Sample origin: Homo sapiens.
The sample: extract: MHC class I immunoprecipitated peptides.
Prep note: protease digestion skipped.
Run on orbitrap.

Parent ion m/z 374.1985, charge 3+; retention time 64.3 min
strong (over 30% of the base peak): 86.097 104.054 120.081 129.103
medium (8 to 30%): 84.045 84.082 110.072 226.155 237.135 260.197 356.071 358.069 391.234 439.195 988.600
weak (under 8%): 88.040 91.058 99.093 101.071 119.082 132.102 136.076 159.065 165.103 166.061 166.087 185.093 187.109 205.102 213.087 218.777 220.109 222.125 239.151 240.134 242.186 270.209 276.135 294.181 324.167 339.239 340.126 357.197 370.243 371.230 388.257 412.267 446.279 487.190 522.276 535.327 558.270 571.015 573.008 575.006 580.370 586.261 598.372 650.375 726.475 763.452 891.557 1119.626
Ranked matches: {"VHSDFFQKL": "99%"}
Formula: C53H77N13O14
Calculated mass: 1119.5713 Da
Explained intensity: 43%
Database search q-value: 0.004
Protein match: Inhibitor of Bruton tyrosine kinase (IBTK, Q9P2D0)
Residues: 584-592
Observed mass: 1119.574 Da
Fragment matches:
84.045 imm(Q-17)
84.082 imm(K-17)
86.097 imm(L/I)
88.040 imm(D)
101.071 imm(Q)
110.072 imm(H)
120.081 imm(F)
132.102 y1
237.135 b2
242.186 y2-18
260.197 y2
324.167 b3
340.126 int HSD
370.243 y3-18
371.230 y3-17
388.257 y3
439.195 b4
535.327 y4
558.270 a5
586.261 b5